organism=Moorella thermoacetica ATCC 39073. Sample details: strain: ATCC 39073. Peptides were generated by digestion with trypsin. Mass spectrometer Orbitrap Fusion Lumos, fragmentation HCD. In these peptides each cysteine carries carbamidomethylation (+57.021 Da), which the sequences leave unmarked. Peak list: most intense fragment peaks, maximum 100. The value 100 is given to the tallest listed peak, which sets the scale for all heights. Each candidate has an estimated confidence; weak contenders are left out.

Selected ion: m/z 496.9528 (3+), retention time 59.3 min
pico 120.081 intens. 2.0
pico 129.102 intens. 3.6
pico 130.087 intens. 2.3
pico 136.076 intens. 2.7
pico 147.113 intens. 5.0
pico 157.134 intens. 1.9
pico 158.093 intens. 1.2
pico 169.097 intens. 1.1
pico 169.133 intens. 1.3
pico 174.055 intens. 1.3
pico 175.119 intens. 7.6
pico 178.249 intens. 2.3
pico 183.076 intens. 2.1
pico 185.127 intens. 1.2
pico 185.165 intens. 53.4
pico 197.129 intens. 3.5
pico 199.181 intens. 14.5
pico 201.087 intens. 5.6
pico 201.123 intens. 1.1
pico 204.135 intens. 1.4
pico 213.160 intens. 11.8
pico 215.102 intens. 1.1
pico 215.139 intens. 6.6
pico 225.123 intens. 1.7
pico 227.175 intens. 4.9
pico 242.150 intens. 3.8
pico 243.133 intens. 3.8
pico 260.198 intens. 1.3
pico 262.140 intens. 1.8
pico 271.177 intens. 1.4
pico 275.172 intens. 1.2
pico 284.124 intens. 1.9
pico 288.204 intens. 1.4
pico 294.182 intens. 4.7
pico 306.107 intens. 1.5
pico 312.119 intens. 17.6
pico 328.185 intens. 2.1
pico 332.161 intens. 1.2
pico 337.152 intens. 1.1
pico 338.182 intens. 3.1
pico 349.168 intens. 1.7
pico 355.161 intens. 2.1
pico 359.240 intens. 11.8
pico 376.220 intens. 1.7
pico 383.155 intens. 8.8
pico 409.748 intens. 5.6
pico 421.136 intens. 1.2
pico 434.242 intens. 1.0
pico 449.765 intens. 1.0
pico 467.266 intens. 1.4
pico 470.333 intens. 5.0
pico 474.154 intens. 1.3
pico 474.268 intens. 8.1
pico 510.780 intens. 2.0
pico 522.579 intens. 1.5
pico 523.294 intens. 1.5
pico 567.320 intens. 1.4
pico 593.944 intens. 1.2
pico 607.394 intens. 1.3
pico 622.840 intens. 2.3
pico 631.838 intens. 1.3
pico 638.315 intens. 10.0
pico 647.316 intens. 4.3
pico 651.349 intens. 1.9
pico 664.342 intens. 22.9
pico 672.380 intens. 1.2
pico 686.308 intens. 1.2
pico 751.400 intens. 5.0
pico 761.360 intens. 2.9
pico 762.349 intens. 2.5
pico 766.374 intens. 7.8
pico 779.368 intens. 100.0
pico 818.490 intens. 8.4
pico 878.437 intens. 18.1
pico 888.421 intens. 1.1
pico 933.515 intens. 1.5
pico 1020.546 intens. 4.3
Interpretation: LLELSDPNHPLLK [90%]
Modified residues: none; Monoisotopic mass: 1487.8348 Da; Mass error: +1.2 ppm; Share of listed intensity explained: 15%; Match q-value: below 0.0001; Observed mass: 1487.837 Da
Annotated peaks:
* 147.113 = y(1)
* 260.198 = y(2)
* 470.333 = y(4)
* 607.394 = y(5)
* 818.490 = y(7)
* 409.748 = y(7)^2
* 933.515 = y(8)
* 467.266 = y(8)^2
* 1020.546 = y(9)
* 510.780 = y(9)^2
* 567.320 = y(10)^2
* 631.838 = y(11)^2
* 227.175 = b(2)
* 129.102 = y(1)-H2O
* 130.087 = y(1)-NH3
* 622.840 = y(11)-H2O^2
* 199.181 = a(2)